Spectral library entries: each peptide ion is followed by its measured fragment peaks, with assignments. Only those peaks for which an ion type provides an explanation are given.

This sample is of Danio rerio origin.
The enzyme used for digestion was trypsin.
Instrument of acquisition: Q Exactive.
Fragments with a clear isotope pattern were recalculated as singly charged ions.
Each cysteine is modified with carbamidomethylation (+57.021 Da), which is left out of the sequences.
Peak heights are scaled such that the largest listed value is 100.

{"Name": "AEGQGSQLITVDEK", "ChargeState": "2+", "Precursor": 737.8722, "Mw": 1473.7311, "mz_values": [101.0711, 102.0552, 129.1022, 130.0864, 147.1127, 169.0609, 173.0919, 186.0872, 187.0705, 201.0868, 201.1231, 216.0978, 243.1095, 255.1087, 258.1073, 258.1445, 273.1189, 276.1558, 297.1199, 315.1293, 368.1577, 386.1655, 386.2049, 391.1819, 490.2527, 512.2159, 591.2973, 600.3218, 704.3923, 753.3521, 771.3585, 817.4658, 884.4523, 928.4863, 945.5169, 1032.5594, 1089.5773, 1257.6245, 1274.6625], "intensity_values": [15, 16, 17, 10, 27, 12, 62, 33, 5, 72, 6, 6, 7, 4, 10, 24, 7, 41, 11, 5, 4, 5, 9, 46, 22, 3, 100, 8, 34, 7, 4, 37, 3, 4, 13, 15, 75, 12, 14], "label": ["Imm-Q", "Imm-E", "y1-H2O", "y1-NH3", "y1", "int EG-H2O", "a2", "int GQ", "int EG", "b2", "int TV", "int SQ", "int GQG", "int QGS-H2O", "b3", "y2-H2O", "int QGS", "y2", "int EGQ-H2O", "int EGQ", "b4-H2O", "b4", "int GSQL", "y3", "y4", "b6-H2O", "y5", "y11-H2O++", "y6", "b8-H2O", "b8", "y7", "b9", "y8-NH3", "y8", "y9", "y10", "y12-NH3", "y12"]}
How sure: 0.99

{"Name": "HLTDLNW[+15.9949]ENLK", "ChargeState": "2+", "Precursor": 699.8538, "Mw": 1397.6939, "mz_values": [102.0553, 110.0715, 129.1022, 130.0863, 147.1126, 201.1234, 215.1389, 223.1551, 229.1184, 251.1501, 260.1974, 332.1236, 352.1981, 374.2397, 446.1665, 467.2233, 503.2876, 694.3484, 705.3538, 802.3701, 819.4001, 896.4272, 932.4802, 1025.4591, 1047.5090, 1121.4862, 1131.5355, 1139.5116, 1148.5541, 1261.6401, 1398.7004], "intensity_values": [5, 100, 20, 12, 24, 9, 4, 86, 4, 96, 8, 4, 3, 11, 3, 8, 13, 16, 5, 4, 9, 8, 15, 5, 11, 5, 6, 11, 58, 20, 42], "label": ["Imm-E", "Imm-H", "y1-H2O", "y1-NH3", "y1", "int DL-CO", "int LT", "a2", "int DL", "b2", "y2", "int W[+15.9949]E", "b3", "y3", "int NW[+15.9949]E", "b4", "y4", "b6", "y5", "y6-NH3", "y6", "b7", "y7", "b8", "y8", "b9-H2O", "y9-NH3", "b9", "y9", "y10", "parent"]}
How sure: 0.90